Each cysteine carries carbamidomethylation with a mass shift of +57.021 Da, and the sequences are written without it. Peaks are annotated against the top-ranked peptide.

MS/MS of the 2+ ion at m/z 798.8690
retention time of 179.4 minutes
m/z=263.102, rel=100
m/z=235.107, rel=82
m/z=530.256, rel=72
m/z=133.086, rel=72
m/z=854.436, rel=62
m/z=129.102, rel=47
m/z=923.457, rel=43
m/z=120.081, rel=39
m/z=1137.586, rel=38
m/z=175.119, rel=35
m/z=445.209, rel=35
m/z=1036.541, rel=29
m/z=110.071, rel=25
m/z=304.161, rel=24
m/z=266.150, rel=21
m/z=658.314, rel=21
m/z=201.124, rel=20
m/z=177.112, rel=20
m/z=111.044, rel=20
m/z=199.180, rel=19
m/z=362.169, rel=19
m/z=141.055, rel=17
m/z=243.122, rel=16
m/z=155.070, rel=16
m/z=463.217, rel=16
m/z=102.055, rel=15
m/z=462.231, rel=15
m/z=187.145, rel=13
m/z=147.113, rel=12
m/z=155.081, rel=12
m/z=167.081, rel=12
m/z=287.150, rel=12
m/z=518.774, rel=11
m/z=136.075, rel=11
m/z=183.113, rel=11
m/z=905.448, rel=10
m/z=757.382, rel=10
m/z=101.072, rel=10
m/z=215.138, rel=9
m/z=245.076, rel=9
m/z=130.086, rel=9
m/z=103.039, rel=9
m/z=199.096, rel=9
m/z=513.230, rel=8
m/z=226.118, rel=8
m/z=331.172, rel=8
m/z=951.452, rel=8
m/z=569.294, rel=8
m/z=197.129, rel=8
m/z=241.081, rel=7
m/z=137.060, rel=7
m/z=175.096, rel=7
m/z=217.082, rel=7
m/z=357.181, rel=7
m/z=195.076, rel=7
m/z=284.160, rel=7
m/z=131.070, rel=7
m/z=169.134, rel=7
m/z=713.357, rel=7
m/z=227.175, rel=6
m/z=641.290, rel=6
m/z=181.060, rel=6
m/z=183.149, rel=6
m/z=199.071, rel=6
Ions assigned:
imm. Q	101.072
imm. E	102.055
imm. F	120.081
internal PV-CO	169.134
y1	175.119
internal VT-H2O	183.113
internal TI-CO	187.145
internal PV	197.129
internal VT	201.124
internal TI	215.138
internal QP	226.118
a2	235.107
b2	263.102
y2	304.161
b3	362.169
b4-H2O	445.209
y8-H3PO4^2	462.231
b4	463.217
y4-NH3	513.230
y9-H3PO4^2	518.774
y4	530.256
y10-H3PO4^2	569.294
y5-NH3	641.290
y5	658.314
y6	757.382
y7	854.436
y8-H3PO4	923.457
y9-H3PO4	1036.541
y10-H3PO4	1137.586
First choice: DFVTIS(+79.97)PVQPEER, probability 0.99
Mods: phosphorylation on S6; Formula: C67H106N17O26P; Share of listed intensity explained: 62%; Neutral mass: 1595.723 Da

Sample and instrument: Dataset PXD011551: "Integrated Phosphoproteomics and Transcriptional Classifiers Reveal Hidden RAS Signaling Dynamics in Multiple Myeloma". Sample organism: Homo sapiens. Experimental condition: health: multiple myeloma; strain: AMO-1; extract: phosphopeptide enrichment (Fe3+-IMAC). Enzymatic digestion was performed using trypsin. The instrument was Q Exactive Plus, and the fragmentation method was HCD.